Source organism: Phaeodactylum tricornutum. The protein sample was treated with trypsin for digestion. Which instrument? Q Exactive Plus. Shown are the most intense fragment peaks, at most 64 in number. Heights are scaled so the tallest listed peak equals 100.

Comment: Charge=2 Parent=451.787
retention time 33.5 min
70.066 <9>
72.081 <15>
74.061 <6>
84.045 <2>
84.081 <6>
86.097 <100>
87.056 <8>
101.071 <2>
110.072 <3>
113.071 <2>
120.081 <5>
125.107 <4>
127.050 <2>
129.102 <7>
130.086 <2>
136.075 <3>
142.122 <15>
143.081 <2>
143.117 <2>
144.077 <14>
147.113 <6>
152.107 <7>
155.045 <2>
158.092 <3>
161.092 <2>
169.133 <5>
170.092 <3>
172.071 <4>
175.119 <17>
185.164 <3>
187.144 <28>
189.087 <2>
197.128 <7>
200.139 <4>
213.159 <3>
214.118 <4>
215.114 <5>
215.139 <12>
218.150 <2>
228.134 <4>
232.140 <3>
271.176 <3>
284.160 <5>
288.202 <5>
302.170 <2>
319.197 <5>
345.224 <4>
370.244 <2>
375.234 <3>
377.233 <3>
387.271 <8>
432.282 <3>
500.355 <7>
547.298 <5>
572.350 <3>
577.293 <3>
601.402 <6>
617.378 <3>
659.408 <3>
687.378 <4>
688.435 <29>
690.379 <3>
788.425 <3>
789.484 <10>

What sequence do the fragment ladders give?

Precursor m/z 451.787 at 2+ works out to 901.559 Da neutral mass.

y ladder as read from the C-terminus, with water plus a proton (19.018) as the base:
y1 175.119: +156.101 = R
y2 288.202: +113.083 = L/I
y3 387.271: +99.069 = V
y4 500.355: +113.084 = L/I
y5 601.402: +101.047 = T
y6 688.435: +87.033 = S
y7 789.484: +101.049 = T
From: last y ion; to: whole peptide (MH+); difference: 113.08 = L/I

Start at 1.007 (a proton) and follow the b series from the N-terminus:
b2 215.139: +214.132 = a gap (could be L/I + T, in either order)
b3 302.170: +87.031 = S

LTSTIVLR, calculated mass 901.560 Da, is the peptide that was matched. Caveat: nothing in these steps tells L from I.

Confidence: 99%
Identified fragments:
m/z 72.081: imm. V
m/z 74.061: imm. T
m/z 86.097: imm. L/I
m/z 158.092: y1-NH3
m/z 161.092: int TS-CO
m/z 175.119: y1
m/z 185.164: int IV-CO
m/z 187.144: a2
m/z 189.087: int TS
m/z 197.128: b2-H2O
m/z 213.159: int IV
m/z 215.139: b2
m/z 271.176: y2-NH3
m/z 284.160: b3-H2O
m/z 288.202: y2
m/z 302.170: b3
m/z 370.244: y3-NH3
m/z 387.271: y3
m/z 500.355: y4
m/z 601.402: y5
m/z 688.435: y6
m/z 789.484: y7